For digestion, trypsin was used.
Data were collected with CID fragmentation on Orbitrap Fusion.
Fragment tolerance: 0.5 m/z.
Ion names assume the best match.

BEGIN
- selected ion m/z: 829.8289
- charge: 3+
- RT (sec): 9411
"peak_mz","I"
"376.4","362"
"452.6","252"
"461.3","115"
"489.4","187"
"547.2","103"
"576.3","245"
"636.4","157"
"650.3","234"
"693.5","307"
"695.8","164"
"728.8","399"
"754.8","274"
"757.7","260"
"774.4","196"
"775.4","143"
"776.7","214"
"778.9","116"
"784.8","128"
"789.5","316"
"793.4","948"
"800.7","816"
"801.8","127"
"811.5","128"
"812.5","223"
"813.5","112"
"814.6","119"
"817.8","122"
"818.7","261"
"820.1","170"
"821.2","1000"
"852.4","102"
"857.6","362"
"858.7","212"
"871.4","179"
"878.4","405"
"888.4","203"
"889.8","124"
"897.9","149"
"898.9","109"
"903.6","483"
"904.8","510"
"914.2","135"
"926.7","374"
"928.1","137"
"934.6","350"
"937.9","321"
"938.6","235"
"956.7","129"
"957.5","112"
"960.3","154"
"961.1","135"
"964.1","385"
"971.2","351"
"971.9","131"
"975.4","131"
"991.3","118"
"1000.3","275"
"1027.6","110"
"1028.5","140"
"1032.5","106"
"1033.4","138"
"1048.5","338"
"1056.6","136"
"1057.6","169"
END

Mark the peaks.
376.4 = y1, 489.4 = y2, 547.2 = b5, 636.4 = y3, 693.5 = y4, 728.8 = b11^2+, 774.4 = b7, 793.4 = b12^2+, 800.7 = y10^2+, 857.6 = y11^2+, 871.4 = b8-17, 888.4 = b8, 903.6 = y6, 914.2 = y12^2+, 926.7 = b15^2+, 971.2 = y13^2+, 1000.3 = b16^2+, 1027.6 = y14^2+, 1032.5 = y7, 1056.6 = b17^2+

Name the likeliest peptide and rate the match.
1. SAFQINLNPLK[+229.1629]EPLGFIK[+229.1629] (confidence 0.99)

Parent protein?
Synaptophysin-like protein 1 (Sypl1, O09117), residues 20 to 37.